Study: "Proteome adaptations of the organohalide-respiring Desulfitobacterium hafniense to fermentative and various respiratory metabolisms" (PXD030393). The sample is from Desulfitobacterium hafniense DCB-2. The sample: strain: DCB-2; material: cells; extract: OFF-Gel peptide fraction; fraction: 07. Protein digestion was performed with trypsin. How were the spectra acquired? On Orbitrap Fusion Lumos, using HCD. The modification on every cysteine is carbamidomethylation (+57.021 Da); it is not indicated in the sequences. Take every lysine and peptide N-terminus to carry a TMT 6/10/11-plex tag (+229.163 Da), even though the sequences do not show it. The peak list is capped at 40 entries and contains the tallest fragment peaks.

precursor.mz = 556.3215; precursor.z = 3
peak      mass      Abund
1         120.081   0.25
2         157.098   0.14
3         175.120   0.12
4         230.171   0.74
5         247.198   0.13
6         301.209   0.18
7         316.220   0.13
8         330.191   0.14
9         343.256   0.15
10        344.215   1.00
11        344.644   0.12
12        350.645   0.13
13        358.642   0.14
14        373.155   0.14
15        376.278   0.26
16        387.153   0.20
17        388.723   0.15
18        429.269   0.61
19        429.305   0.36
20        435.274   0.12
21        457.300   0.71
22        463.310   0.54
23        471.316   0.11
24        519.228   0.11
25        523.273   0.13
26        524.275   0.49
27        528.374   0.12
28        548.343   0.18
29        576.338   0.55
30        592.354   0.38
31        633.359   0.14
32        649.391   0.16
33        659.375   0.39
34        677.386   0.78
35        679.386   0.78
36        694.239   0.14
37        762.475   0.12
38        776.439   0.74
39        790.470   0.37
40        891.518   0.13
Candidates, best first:
* AQFTLTPSESK | firm, 99%
Modifications: only the fixed ones; Formula: C69[13C]8H125N15[15N]2O23; From protein: Uncharacterized protein (Dhaf_2823, B8FXC8); Measured neutral mass: 1665.943 Da
Fragment assignments: 120.081 is imm F | 230.171 is cleaved tag | 301.209 is b1 | 376.278 is y1 | 388.723 is y5++ | 429.269 is b2 | 463.310 is y2 | 548.343 is a3 | 576.338 is b3 | 592.354 is y3 | 649.391 is a4 | 659.375 is b4-H2O | 677.386 is b4 | 679.386 is y4 | 762.475 is a5 | 776.439 is y5 | 790.470 is b5 | 891.518 is b6